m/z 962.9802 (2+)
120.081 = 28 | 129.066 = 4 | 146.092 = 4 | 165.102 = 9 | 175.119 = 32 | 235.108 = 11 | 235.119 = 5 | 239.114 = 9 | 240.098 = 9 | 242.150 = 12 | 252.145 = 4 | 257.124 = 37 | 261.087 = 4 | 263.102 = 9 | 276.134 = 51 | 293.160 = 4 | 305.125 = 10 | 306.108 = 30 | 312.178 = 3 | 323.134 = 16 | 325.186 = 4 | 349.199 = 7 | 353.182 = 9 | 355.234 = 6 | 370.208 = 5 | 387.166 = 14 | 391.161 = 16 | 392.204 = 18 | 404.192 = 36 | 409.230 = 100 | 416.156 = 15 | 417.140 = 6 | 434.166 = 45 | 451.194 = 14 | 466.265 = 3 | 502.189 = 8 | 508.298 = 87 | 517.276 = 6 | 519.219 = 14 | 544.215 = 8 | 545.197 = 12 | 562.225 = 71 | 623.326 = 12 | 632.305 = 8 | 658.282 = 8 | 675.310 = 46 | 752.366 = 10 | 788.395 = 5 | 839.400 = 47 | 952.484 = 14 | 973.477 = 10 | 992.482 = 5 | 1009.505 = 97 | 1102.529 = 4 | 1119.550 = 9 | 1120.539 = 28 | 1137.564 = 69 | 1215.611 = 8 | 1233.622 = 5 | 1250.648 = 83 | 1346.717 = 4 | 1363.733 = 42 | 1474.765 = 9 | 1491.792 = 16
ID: (+43.01)-DFQQLLQGISEDVPHR
Assignment confidence: 0.99
Modifications: carbamylation on the N-terminus | Elemental formula: C83H129N25O28 | Monoisotopic mass: 1923.9439 Da | Cleavages seen: 14 of 15 | Protein: Integrator complex subunit 6 (INTS6, Q9UL03) | Location: 500-515 | Species: Homo sapiens | Neutral mass: 1923.946 Da
What each peak is:
ion	m/z
y1	175.119
y2	312.178
y3	409.230
y4	508.298
y5	623.326
y6	752.366
y7	839.400
y8	952.484
y9	1009.505
y10	1137.564
y11	1250.648
y12	1363.733
y13	1491.792
b2	306.108
b3	434.166
b4	562.225
b5	675.310
b6	788.395
b8	973.477
y3-17	392.204
y9-17	992.482
y10-18	1119.550
y10-17	1120.539
y11-17	1233.622
y12-17	1346.717
y13-17	1474.765
b3-18	416.156
b3-17	417.140
b4-18	544.215
b4-17	545.197
b5-17	658.282
int PH	235.119
int QL	242.150
int QQ	257.124
int FQ	276.134
int QLL	355.234
int QQL	370.208
int FQQ	404.192
int FQQL	517.276
F immonium	120.081

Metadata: Sample source (organism): Homo sapiens. Digestion: trypsin. The fragments were produced by HCD.